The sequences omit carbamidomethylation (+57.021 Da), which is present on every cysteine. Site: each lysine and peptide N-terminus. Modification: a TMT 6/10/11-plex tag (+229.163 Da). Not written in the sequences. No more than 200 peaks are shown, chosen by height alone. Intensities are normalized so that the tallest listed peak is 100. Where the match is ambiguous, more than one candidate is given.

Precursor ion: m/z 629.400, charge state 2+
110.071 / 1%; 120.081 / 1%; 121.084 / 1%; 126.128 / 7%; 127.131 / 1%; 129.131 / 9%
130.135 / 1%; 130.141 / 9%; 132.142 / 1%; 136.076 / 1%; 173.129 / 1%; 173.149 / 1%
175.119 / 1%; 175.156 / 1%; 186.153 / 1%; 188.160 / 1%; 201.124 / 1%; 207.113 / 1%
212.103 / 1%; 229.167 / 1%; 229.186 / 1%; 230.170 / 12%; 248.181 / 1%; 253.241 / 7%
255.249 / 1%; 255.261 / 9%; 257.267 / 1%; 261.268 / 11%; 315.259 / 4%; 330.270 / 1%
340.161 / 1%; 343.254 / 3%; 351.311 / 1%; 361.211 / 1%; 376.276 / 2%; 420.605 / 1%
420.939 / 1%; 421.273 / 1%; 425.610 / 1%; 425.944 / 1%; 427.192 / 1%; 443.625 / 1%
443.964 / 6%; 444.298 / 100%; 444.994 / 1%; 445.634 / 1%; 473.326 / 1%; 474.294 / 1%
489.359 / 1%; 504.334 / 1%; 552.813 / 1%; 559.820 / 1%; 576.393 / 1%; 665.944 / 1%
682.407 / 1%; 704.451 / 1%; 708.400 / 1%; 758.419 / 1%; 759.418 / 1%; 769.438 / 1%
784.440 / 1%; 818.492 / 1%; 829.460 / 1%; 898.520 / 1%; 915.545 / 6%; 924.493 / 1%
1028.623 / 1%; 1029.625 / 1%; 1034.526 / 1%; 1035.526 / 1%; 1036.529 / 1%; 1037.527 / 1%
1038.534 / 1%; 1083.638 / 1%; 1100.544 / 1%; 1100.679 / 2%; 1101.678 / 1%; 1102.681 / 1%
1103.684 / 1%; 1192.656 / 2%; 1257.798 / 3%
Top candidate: LPNQSLK
Certainty: 90%
PTMs: only the fixed ones | Chemical formula: C51[13C]8H102N12[15N]2O15 | Theoretical neutral mass: 1256.7858 Da | Share of listed intensity explained: 27% | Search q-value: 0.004 | Source protein: Importin subunit alpha (MGAL_10B051708, A0A8B6E1F6) | Location: 67-73 | Species: Mytilus galloprovincialis | Stretches of unproven order: none
Ions assigned:
y1 376.28
y2 489.36
y3 576.39
y4 704.45
y5 818.49
y6 915.55
b1 343.25
b4 682.41
b5 769.44
y6-NH3 898.52
a1 315.26
precursor 1257.80
whole tag 230.17
tag reporter 126.13
tag reporter 127.13
tag reporter 129.13
tag reporter 130.14
tag reporter 130.14

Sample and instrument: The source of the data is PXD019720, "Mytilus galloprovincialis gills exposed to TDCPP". This sample is of Mytilus galloprovincialis origin. Proteins were proteolysed with trypsin. These spectra were measured on LTQ Orbitrap Elite.